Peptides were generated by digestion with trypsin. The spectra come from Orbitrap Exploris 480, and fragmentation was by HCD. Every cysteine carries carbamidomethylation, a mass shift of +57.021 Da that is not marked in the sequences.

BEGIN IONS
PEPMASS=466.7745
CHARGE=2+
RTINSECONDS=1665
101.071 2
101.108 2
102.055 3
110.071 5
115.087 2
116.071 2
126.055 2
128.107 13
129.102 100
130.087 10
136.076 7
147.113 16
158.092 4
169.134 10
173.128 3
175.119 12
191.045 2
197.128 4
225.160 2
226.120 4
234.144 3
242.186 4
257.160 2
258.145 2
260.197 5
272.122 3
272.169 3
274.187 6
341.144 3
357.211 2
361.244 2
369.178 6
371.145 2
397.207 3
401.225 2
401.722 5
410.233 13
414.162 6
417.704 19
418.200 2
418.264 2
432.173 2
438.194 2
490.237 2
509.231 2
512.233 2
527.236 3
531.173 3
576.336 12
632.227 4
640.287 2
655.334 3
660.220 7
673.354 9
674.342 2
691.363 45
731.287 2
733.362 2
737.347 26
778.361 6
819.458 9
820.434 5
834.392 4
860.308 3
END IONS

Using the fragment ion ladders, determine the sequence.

The precursor's neutral mass is 931.534 Da, given m/z 466.7745 and charge 2+.

y series, reading in from the C-terminus, initial value water plus a proton (19.018):
y1 147.113: +128.095 = K
y2 260.197: +113.084 = L/I
y3 361.244: +101.047 = T
y4 418.264: +57.020 = G
y6 576.336: +158.072 = a gap (could be A + S, or G + T, in either order)
y7 691.363: +115.027 = D
y8 819.458: +128.095 = K
The gap from the last y ion to the whole peptide (MH+) is 113.08, which corresponds to L/I

The b series goes from the N-terminus, and its starting value is a proton (1.007):
b2 242.186: +241.179 = a gap (could be K + L/I, in either order)
b3 357.211: +115.025 = D
b(n) 673.354: +316.143 = a gap (could be C(+57.02) + R, in either order)
(MH+ - H2O) less the final b ion: 241.18 = a gap (could be K + L/I, in either order)

From these steps alone: LKD{158.072}GTLK. Each L may be isoleucine.

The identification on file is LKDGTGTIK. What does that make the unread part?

Gap 158.072 -> GT (158.069)
The peptide's calculated mass is 931.534 Da.

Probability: 99%
Matched peaks: 101.11 (imm. K), 129.10 (y(1)-H2O), 130.09 (y(1)-NH3), 147.11 (y(1)), 225.16 (b(2)-NH3), 242.19 (b(2)), 258.15 (b(5) 2+), 260.20 (y(2)), 357.21 (b(3)), 361.24 (y(3)), 397.21 (b(4)-NH3), 401.23 (y(8)-H2O 2+), 401.72 (y(8)-NH3 2+), 410.23 (y(8) 2+), 418.26 (y(4)), 576.34 (y(6)), 673.35 (b(7)), 674.34 (y(7)-NH3), 691.36 (y(7)), 819.46 (y(8))